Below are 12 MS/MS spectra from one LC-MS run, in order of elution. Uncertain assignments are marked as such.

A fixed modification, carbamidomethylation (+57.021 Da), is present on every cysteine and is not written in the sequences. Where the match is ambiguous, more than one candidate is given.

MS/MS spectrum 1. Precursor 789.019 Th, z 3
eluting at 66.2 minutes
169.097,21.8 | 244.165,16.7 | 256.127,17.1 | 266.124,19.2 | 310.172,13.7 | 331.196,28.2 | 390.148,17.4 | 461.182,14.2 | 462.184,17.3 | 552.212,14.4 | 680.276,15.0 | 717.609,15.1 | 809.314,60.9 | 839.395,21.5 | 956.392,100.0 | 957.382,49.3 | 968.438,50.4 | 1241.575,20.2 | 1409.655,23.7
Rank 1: HQGNN(deam)QEFPASSVEYMDVSPK (0.55); HQGN(deam)NQEFPASSVEYMDVSPK (0.40)
Taxon: Streptococcus mutans
Assigned peaks, taking the likeliest candidate:
- internal-PA, 169.097
- y2, 244.165
- internal-PAS, 256.127
- b2, 266.124
- y3, 331.196
- b5, 552.212
- b6, 680.276
- b7, 809.314
- y7, 839.395
- b8, 956.392
- y8, 968.438
- y11, 1241.575
- y13, 1409.655

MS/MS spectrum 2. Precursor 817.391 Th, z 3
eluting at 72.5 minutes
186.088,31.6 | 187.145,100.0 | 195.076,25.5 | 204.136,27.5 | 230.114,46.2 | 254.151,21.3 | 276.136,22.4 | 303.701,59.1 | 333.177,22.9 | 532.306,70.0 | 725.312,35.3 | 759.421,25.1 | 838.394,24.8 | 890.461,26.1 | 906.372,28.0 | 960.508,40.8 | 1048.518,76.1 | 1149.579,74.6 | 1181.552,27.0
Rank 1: QGISSEM(ox)YFQLTGTTEEDLRK with an M+1 precursor (0.60)
Assigned peaks:
- b2, 186.088
- y7, 890.461
- y9, 1048.518
- y10, 1149.579

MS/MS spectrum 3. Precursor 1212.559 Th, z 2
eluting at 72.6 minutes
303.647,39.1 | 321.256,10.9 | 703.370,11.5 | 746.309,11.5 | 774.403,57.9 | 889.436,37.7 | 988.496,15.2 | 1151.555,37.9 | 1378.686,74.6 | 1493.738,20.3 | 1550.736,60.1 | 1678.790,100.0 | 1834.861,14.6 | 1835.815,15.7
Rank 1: SGNPSM(ox)GVGAGN(deam)GAVYVDATANLER (0.90)
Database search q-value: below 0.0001; Taxon: Streptococcus mutans
Assigned peaks:
- y6, 703.370
- b8, 746.309
- y7, 774.403
- y8, 889.436
- y9, 988.496
- y10, 1151.555
- y13, 1378.686
- y15, 1550.736
- y17, 1678.790
- y19, 1834.861

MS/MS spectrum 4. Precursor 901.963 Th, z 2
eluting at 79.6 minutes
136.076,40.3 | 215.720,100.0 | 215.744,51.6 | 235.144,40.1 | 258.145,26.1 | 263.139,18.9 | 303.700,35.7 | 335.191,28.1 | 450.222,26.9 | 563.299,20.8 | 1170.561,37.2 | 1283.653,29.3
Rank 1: VYSGILNSGSYVLN(deam)TSK (0.90)
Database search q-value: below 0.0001; Taxon: Streptococcus mutans
Assigned peaks:
- imm. Y, 136.076
- a2, 235.144
- internal-SGI, 258.145
- b2, 263.139
- y3, 335.191
- y4, 450.222
- y5, 563.299
- y11, 1170.561
- y12, 1283.653

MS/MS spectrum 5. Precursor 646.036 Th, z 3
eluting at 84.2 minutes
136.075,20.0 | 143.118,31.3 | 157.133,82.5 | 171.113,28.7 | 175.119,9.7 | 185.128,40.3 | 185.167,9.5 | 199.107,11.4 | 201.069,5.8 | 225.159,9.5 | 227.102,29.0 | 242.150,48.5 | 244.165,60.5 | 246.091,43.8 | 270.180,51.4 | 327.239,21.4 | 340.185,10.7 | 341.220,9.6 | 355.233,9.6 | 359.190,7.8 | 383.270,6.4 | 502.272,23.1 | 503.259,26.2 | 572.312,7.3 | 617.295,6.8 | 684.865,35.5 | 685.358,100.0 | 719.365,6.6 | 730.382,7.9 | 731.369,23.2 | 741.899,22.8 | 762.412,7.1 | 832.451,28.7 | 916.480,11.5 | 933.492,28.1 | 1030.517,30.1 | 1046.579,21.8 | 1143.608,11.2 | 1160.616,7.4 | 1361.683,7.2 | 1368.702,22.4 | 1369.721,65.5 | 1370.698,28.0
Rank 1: AIGLVIPELN(deam)GKLDGAAQR (0.70); AIGLVIPELNGKLDGAAQ(deam)R (0.20)
Taxon: Streptococcus mutans
Assigned peaks, taking the likeliest candidate:
- internal-IG-CO, 143.118
- a2, 157.133
- internal-IG, 171.113
- y1, 175.119
- b2, 185.128
- internal-PE-CO, 199.107
- internal-PE, 227.102
- b3, 242.150
- internal-GLV, 270.180
- a4, 327.239
- internal-IPE, 340.185
- b4, 355.233
- y5, 502.272
- y11++, 572.312
- y6, 617.295
- y13++, 685.358
- y7, 730.382
- y14++, 741.899
- y10, 1030.517
- y11, 1143.608
- y13, 1369.721

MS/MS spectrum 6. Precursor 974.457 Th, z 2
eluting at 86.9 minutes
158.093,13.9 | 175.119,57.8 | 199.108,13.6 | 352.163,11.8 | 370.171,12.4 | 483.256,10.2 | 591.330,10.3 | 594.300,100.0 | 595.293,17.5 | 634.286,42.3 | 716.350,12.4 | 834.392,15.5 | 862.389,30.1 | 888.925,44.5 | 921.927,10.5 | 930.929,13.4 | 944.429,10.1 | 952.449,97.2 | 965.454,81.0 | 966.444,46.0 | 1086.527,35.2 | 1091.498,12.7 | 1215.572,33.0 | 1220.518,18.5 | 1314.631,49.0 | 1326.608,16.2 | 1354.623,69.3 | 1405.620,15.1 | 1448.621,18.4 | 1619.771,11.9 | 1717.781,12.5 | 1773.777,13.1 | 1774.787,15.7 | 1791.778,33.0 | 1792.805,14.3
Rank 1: GNPTLEVEVYTESGAFGR and a sodium ion in place of a proton (+21.982 Da), position not fixed by the fragments (0.40)
Assigned peaks:
- y1-NH3, 158.093
- y1, 175.119
- internal-PT, 199.108
- b4-H2O, 352.163
- b4, 370.171
- b5, 483.256
- y6, 594.300
- b6, 634.286
- a8, 834.392
- b8, 862.389
- y16++, 888.925
- b9-NH3, 944.429
- precursor-H2O++, 965.454
- y10, 1086.527
- y11, 1215.572
- y12, 1314.631
- b12, 1354.623
- y13-NH3, 1448.621
- b17, 1773.777
- b17 isotope, 1774.787

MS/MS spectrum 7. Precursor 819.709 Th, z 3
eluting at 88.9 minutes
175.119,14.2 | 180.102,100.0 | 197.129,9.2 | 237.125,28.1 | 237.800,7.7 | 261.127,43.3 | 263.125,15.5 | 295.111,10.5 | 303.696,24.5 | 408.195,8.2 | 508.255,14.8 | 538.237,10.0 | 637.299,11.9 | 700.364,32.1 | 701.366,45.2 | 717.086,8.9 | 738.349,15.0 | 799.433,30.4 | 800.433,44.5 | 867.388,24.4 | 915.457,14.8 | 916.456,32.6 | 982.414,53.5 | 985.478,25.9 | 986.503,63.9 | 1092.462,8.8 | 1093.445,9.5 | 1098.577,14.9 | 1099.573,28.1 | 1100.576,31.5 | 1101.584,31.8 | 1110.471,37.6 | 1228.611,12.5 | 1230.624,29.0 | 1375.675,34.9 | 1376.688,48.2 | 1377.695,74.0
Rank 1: TYYEKN(deam)AISYLQDETETMTR (0.80); TYYEKNAISYLQDETETMTR with an M+1 precursor (0.10)
Taxon: Streptococcus mutans
Assigned peaks, taking the likeliest candidate:
- y1, 175.119
- a2, 237.125
- y4, 508.255
- y5, 637.299
- y6, 738.349
- y7, 867.388
- y8, 982.414
- y9-H2O, 1092.462
- y9-NH3, 1093.445
- y9, 1110.471

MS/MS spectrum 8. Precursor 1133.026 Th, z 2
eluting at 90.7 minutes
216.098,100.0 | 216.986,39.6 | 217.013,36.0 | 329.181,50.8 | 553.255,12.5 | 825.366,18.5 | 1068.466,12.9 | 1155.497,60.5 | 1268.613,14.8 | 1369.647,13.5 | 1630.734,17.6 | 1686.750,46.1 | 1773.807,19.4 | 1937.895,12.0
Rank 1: SQIYSGPYTLSGWNGTN(deam)GSFK (0.80); SQIYSGPYTLSGWN(deam)GTNGSFK (0.10)
Taxon: Streptococcus mutans
Assigned peaks, taking the likeliest candidate:
- b2, 216.098
- b3, 329.181
- y5, 553.255
- y8, 825.366
- y10, 1068.466
- y11, 1155.497
- y12, 1268.613
- y13, 1369.647
- y16, 1686.750
- y17, 1773.807

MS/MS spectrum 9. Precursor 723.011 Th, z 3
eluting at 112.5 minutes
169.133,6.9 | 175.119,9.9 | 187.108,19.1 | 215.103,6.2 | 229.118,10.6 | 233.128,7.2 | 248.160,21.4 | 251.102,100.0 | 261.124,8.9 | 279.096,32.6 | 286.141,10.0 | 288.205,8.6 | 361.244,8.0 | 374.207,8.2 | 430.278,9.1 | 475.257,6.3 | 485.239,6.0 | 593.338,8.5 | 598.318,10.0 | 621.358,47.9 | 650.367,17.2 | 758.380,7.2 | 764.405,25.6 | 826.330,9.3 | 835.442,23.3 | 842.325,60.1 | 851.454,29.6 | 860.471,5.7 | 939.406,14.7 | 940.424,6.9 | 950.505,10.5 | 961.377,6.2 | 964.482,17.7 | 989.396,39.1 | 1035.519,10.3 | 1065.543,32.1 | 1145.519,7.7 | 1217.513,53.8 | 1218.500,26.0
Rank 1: DYLNQADFIDVETPYLTK and a sodium ion in place of a proton (+21.982 Da), position not fixed by the fragments (0.90)
Taxon: Streptococcus mutans
Assigned peaks:
- internal-DV-CO, 187.108
- internal-DV, 215.103
- internal-ID, 229.118
- internal-PY-CO, 233.128
- y2, 248.160
- a2, 251.102
- internal-PY, 261.124
- b2, 279.096
- y3, 361.244
- internal-PYL, 374.207
- internal-FIDV, 475.257
- y5, 621.358
- b7, 842.325
- y7, 851.454
- b8, 989.396
- y9, 1065.543
- b10, 1217.513

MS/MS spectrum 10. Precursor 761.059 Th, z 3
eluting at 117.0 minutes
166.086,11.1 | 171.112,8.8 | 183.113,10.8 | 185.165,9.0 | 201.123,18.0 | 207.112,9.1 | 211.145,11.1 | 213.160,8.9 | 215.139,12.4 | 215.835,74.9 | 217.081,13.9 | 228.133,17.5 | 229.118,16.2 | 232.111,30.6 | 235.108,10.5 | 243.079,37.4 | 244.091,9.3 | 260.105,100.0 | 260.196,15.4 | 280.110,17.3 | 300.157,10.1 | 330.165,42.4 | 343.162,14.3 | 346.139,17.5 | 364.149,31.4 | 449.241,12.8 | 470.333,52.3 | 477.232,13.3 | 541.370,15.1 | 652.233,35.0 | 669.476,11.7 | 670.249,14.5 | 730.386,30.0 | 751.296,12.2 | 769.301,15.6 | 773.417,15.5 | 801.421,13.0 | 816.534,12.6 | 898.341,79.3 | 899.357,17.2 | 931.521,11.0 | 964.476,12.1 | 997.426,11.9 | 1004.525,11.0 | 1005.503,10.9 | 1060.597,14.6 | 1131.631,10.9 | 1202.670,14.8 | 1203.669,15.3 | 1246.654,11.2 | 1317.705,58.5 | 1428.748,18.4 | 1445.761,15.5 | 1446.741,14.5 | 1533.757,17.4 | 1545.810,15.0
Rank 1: VCFSEIVQDAAEDFKAPIIK with an M+1 precursor (0.95)
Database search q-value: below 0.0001; Taxon: Streptococcus mutans
Assigned peaks:
- a2, 232.111
- b2, 260.105
- y2, 260.196
- internal-SEI, 330.165
- internal-VQD, 343.162
- internal-FSE-H2O, 346.139
- internal-FSE, 364.149
- y4, 470.333
- internal-FSEI, 477.232
- y5, 541.370
- y7, 816.534
- y9, 1060.597
- y10, 1131.631
- y11, 1202.670
- y11 isotope, 1203.669
- y12, 1317.705
- y13-NH3, 1428.748
- y13, 1445.761

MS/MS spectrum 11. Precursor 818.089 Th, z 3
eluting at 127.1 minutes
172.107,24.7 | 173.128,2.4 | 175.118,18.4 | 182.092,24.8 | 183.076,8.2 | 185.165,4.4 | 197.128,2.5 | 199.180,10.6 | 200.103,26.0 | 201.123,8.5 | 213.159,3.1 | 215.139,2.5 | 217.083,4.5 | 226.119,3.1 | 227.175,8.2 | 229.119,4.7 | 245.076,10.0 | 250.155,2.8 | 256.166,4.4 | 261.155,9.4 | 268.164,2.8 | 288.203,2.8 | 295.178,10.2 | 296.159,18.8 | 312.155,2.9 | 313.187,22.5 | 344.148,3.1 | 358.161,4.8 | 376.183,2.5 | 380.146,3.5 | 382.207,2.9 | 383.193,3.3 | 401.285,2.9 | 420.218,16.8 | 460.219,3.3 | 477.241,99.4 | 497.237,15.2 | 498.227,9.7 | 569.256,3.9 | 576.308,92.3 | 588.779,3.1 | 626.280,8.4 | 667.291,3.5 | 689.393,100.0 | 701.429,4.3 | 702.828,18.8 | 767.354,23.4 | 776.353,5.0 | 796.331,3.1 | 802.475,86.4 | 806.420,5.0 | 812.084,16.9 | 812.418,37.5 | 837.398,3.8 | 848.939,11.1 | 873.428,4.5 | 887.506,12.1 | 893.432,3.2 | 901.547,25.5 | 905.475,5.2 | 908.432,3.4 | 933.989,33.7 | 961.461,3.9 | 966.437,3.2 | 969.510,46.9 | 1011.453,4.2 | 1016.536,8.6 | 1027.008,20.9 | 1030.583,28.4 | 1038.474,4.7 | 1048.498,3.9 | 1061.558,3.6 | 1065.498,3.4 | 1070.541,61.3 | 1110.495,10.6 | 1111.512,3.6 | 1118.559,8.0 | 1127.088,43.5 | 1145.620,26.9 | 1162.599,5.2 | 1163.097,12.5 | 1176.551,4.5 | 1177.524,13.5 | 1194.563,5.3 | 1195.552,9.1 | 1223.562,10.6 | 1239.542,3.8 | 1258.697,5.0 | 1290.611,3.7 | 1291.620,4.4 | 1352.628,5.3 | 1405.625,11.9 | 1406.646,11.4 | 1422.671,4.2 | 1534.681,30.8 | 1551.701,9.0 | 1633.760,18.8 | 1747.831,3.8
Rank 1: QALSDAGLSLSEIDEVILVGGSTR plus a sodium ion in place of a proton (+21.982 Da), site not determined (0.90)
Taxon: Streptococcus mutans
Assigned peaks:
- a2, 172.107
- internal-LS-CO, 173.128
- y1, 175.118
- b2-H2O, 182.092
- b2-NH3, 183.076
- internal-VI-CO, 185.165
- internal-IL-CO, 199.180
- b2, 200.103
- internal-LS, 201.123
- internal-VI, 213.159
- internal-DE-CO, 217.083
- internal-IL, 227.175
- internal-ID, 229.119
- internal-DE, 245.076
- b3-H2O, 295.178
- b3-NH3, 296.159
- b3, 313.187
- internal-IDE, 358.161
- b4-H2O, 382.207
- b4-NH3, 383.193
- y4, 420.218
- y5-NH3, 460.219
- y5, 477.241
- b5-H2O, 497.237
- b6-NH3, 569.256
- y6, 576.308
- b7-NH3, 626.280
- y7, 689.393
- y8, 802.475
- precursor-H2O+++, 812.084
- precursor-NH3+++, 812.418
- y16++, 848.939
- y9, 901.547
- y17++, 905.475
- y18++, 933.989
- y19++, 969.510
- y20++, 1027.008
- y10, 1030.583
- y21++, 1070.541
- y22-NH3++, 1118.559
- y22++, 1127.088
- y11, 1145.620
- y23++, 1162.599
- y23++ isotope, 1163.097
- b12-H2O, 1176.551
- b12-NH3, 1177.524
- b12, 1194.563
- y12, 1258.697
- b13-NH3, 1290.611
- b13-NH3 isotope, 1291.620
- b14-NH3, 1405.625
- b14, 1422.671
- b15-NH3, 1534.681
- b15, 1551.701
- b16-NH3, 1633.760

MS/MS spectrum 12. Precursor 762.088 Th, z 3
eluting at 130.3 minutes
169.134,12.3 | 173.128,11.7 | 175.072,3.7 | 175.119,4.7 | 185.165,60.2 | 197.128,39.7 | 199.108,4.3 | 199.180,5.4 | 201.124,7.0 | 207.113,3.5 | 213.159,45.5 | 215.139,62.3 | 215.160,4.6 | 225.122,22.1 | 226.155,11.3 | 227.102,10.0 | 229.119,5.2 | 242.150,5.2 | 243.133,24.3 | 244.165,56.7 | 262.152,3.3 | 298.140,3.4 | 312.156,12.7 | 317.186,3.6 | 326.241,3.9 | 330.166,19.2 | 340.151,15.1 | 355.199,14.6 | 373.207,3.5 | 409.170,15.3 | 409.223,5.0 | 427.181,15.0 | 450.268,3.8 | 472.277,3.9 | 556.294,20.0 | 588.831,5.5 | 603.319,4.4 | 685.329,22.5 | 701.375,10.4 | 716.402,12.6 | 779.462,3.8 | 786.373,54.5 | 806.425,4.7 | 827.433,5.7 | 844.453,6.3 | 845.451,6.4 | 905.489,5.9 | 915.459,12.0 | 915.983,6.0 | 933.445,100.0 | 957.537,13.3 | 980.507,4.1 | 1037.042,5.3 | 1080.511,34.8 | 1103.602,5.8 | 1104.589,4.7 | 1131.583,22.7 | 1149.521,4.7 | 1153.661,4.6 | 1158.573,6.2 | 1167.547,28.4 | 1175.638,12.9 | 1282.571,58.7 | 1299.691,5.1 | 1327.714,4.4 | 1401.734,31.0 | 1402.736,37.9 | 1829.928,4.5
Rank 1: VILESIEVPEPVIQLMVEPK with a sodium ion in place of a proton (+21.982 Da); the site is not settled (0.90)
Taxon: Streptococcus mutans
Assigned peaks:
- a2, 185.165
- b2, 213.159
- y2-H2O, 226.155
- y2, 244.165
- internal-LES-H2O, 312.156
- b3, 326.241
- internal-LES, 330.166
- y3-H2O, 355.199
- y3, 373.207
- y4, 472.277
- y5, 603.319
- y12++, 701.375
- y6, 716.402
- y14-H2O++, 806.425
- y7-NH3, 827.433
- y7, 844.453
- y7 isotope, 845.451
- y8, 957.537
- b10, 1131.583
- y10, 1153.661
- b12, 1327.714
- y12, 1401.734
- y12 isotope, 1402.736

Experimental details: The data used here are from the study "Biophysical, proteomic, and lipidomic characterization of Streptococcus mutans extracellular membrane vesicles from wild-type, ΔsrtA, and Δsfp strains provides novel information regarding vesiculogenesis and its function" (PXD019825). The sample derives from Streptococcus mutans serotype C. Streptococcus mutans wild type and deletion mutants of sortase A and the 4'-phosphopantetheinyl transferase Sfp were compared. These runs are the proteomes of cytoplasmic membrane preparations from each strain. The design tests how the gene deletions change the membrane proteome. The sample: material: cytoplasmic membrane; medium: Terleckyj defined medium; genotype: sfp deletion. Enzyme: trypsin. Measurements were performed with Q Exactive HF as the instrument.